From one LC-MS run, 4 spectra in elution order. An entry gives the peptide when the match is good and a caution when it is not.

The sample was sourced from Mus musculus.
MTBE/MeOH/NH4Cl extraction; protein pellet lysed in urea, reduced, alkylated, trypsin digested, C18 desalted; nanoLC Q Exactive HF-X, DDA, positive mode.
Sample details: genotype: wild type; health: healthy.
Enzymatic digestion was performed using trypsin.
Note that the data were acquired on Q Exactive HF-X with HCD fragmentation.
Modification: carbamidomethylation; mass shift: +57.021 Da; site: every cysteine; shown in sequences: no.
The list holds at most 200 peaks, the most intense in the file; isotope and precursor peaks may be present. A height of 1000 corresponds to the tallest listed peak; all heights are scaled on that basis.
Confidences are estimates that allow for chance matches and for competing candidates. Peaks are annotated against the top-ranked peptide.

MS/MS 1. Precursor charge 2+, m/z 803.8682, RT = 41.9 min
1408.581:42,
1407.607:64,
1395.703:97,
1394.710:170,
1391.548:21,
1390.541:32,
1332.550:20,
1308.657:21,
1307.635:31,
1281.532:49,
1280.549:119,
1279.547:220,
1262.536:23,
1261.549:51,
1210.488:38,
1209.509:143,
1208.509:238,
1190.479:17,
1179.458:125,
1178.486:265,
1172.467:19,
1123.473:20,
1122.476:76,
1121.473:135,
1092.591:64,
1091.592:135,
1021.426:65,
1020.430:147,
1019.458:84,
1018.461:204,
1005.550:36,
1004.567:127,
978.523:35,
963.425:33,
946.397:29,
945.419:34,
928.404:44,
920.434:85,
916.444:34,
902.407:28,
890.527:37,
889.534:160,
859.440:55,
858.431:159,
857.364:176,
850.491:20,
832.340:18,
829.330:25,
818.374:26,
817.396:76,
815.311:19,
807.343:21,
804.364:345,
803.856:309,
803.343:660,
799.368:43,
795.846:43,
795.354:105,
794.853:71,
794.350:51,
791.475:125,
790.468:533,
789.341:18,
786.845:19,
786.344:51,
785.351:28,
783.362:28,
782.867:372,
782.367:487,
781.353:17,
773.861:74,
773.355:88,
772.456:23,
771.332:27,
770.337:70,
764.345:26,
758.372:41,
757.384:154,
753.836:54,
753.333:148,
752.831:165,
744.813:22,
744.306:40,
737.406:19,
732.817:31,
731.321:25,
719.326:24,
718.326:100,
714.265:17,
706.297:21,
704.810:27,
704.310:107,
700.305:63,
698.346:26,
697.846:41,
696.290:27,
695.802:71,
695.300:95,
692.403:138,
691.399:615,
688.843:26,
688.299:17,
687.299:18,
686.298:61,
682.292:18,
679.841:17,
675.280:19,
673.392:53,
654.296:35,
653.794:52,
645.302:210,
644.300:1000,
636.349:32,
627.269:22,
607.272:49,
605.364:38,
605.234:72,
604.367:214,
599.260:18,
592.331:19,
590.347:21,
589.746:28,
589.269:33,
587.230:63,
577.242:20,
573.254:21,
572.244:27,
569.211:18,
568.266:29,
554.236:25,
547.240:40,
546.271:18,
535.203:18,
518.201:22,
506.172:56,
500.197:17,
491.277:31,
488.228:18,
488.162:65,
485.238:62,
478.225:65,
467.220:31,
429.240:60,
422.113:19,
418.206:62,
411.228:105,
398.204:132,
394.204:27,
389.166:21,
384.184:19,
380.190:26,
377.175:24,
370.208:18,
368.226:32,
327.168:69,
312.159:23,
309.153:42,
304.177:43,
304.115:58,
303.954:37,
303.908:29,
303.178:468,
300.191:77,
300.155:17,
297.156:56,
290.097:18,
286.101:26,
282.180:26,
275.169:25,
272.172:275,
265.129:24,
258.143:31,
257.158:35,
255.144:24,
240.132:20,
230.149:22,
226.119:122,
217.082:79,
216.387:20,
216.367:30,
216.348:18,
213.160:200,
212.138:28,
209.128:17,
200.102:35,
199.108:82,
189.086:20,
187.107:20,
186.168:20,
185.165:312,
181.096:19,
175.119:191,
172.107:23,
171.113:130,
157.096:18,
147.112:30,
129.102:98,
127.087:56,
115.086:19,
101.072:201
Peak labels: nothing assigned
Suggested sequence: not identified

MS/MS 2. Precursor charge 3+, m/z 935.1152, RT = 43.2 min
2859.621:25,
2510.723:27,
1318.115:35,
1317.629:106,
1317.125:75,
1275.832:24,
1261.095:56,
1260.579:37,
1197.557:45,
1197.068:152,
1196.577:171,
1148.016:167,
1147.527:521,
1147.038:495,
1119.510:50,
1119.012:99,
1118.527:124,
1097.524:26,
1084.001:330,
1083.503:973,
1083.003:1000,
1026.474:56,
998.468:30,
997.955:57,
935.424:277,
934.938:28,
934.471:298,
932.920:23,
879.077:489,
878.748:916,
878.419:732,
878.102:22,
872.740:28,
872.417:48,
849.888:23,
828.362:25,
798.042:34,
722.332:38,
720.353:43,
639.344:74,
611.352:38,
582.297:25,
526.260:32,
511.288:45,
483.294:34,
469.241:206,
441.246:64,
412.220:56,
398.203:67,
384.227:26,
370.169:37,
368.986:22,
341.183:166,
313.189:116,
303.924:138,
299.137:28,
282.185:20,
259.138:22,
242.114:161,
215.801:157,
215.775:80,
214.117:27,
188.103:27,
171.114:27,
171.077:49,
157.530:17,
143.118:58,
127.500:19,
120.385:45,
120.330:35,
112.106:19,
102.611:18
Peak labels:
- 1097.52: y13
- 720.35: y16²⁺
- 849.89: y19²⁺
- 997.96: y23²⁺
- 1026.47: y24²⁺
- 1083.00: y25²⁺
- 1118.53: y26²⁺
- 1147.04: y27²⁺
- 1196.58: y28²⁺
- 1260.58: y30²⁺
- 1317.13: y31²⁺
- 878.42: y31³⁺
- 171.11: b2
- 341.18: b4
- 412.22: b5
- 511.29: b6
- 639.34: b8
- 143.12: a2
- 313.19: a4
- 384.23: a5
- 483.29: a6
- 611.35: a8
- 171.08: int P[+15.9949]G
- 242.11: int P[+15.9949]GA
- 299.14: int GAP[+15.9949]G
- 398.20: int P[+15.9949]GAVG
- 469.24: int P[+15.9949]GAVGA
- 878.75: y31³⁺ iso1
- 879.08: y31³⁺ iso2
- 1083.50: y25²⁺ iso1
- 1084.00: y25²⁺ iso2
- 1197.07: y28²⁺ iso1
- 1317.63: y31²⁺ iso1
Suggested sequence: GIP[+15.9949]GAVGAP[+15.9949]GPAGASGDRGEAGAAGP[+15.9949]SGP[+15.9949]AGPR (15%); else GIP[+15.9949]GAVGAP[+15.9949]GPAGASGDRGEAGAAGPSGP[+15.9949]AGP[+15.9949]R (15%); else GIP[+15.9949]GAVGAP[+15.9949]GPAGASGDRGEAGAAGP[+15.9949]SGPAGP[+15.9949]R (15%)
The site of the modification is ambiguous.

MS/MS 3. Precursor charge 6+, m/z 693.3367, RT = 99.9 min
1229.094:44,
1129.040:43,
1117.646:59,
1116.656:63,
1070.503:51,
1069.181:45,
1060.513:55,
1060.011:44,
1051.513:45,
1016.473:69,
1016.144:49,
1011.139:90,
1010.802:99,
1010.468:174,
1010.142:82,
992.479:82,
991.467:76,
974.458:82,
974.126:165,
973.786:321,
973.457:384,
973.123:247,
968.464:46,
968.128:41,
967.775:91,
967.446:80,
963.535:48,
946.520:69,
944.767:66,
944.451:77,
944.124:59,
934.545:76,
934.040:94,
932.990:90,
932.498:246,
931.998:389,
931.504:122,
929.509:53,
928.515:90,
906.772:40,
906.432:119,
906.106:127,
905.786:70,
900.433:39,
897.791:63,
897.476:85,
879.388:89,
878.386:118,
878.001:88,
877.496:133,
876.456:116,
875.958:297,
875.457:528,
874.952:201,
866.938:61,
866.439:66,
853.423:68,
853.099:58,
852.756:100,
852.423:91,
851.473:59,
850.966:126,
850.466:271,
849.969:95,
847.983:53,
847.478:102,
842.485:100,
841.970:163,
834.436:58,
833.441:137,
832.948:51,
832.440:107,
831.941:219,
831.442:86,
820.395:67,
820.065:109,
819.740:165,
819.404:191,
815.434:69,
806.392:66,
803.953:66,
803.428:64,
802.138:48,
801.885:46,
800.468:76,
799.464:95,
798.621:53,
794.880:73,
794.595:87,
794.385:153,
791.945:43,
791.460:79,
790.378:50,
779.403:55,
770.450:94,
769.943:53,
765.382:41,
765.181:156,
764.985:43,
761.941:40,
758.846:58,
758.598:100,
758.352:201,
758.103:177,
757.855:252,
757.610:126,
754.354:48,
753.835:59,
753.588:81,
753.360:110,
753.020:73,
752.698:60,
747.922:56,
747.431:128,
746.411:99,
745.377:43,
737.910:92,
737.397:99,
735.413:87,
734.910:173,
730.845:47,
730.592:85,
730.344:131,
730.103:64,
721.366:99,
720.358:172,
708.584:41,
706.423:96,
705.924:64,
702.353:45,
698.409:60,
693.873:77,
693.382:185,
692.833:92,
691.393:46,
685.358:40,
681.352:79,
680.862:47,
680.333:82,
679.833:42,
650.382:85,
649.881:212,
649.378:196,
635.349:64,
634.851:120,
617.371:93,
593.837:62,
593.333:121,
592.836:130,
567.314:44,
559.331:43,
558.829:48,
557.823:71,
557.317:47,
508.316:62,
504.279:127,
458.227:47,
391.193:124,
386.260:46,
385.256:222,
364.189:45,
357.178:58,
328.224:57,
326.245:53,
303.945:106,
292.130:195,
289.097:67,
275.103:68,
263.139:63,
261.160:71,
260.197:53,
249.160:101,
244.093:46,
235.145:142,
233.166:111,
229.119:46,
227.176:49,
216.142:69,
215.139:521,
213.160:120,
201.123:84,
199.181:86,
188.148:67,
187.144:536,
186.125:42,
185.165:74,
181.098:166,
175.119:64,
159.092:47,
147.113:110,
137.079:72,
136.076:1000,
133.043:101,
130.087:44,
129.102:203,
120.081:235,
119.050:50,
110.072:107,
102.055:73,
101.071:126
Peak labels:
- 147.11: y1
- 260.20: y2
- 508.32: y4
- 737.40: y6
- 850.47: y7
- 963.54: y8
- 866.44: y14²⁺
- 1060.01: y17²⁺
- 752.70: y18³⁺
- 790.38: y19³⁺
- 819.40: y20³⁺
- 852.42: y21³⁺
- 905.79: y22³⁺
- 944.12: y23³⁺
- 263.14: b2
- 364.19: b3
- 720.36: b6
- 833.44: b7
- 946.52: b8
- 973.12: b24³⁺
- 129.10: y1-H2O
- 130.09: y1-NH3
- 1051.51: y17-NH3²⁺
- 702.35: b6-H2O
- 815.43: b7-H2O
- 928.52: b8-H2O
- 235.15: a2
- 357.18: int LQD
- 458.23: int TLQD
- 101.07: imm(Q)
- 102.06: imm(E)
- 110.07: imm(H)
- 120.08: imm(F)
- 133.04: imm(C(cam))
- 136.08: imm(Y)
- 137.08: imm(Y) iso1
- 721.37: b6 iso1
- 819.74: y20³⁺ iso1
- 851.47: y7 iso1
- 852.76: y21³⁺ iso1
- 866.94: y14²⁺ iso1
- 944.45: y23³⁺ iso1
- 973.46: b24³⁺ iso1
- 973.79: b24³⁺ iso2
- 974.13: b24³⁺ iso3
- 1060.51: y17²⁺ iso1
Suggested sequence: VYTLQDLLYQSDCVSLHCNLNEHNHHLINDFTIK selected as M+1 (45%); else VYTLQDLLYQSDCVSLHCN[+0.9840]LNEHNHHLINDFTIK (25%); else VYTLQDLLYQSDCVSLHCNLNEHN[+0.9840]HHLINDFTIK (5%); else VYTLQDLLYQSDCVSLHCNLN[+0.9840]EHNHHLINDFTIK (5%)

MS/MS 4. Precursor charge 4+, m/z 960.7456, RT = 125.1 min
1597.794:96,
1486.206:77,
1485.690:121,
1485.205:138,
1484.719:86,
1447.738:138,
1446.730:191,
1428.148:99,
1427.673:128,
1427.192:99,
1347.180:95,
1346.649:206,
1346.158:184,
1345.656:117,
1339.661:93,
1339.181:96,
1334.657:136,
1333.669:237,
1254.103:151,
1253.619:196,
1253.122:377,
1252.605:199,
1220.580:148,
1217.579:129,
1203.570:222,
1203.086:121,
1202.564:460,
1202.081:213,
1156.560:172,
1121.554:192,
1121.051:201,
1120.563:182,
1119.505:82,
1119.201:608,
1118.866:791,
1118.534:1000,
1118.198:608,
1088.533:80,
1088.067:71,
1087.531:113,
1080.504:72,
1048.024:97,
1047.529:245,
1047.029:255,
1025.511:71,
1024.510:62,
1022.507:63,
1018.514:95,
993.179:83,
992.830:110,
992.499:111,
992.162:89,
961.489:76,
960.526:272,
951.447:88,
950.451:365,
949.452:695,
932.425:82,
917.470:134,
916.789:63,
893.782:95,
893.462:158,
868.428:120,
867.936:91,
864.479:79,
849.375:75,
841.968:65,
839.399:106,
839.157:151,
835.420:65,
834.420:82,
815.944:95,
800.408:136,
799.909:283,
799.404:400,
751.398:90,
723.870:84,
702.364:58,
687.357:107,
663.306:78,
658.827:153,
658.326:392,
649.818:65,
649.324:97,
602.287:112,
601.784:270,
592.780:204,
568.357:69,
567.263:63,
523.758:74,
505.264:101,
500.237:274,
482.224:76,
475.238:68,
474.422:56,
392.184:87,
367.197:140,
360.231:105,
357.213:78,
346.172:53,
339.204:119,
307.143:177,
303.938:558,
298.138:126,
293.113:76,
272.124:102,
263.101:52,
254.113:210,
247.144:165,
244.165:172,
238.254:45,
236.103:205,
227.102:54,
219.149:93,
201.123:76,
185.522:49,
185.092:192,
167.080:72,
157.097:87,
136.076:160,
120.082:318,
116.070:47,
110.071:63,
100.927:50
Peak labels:
- 244.17: y2
- 568.36: y10²⁺
- 841.97: y15²⁺
- 1087.53: y19²⁺
- 1339.66: y23²⁺
- 893.46: y23³⁺
- 247.14: b2
- 360.23: b3
- 751.40: b6
- 864.48: b7
- 219.15: a2
- 110.07: imm(H)
- 120.08: imm(F)
- 136.08: imm(Y)
Suggested sequence: VFLYEVLPEAPFFLECN[+0.9840]SFTSPDPHKGFVLLPK selected as M+1 (35%); else VFLYEVLPEAPFFLECNSFTSPDPHKGFVLLPK selected as M+2 (30%)
A deamidated peptide is hard to tell from a heavier isotope of the unmodified one.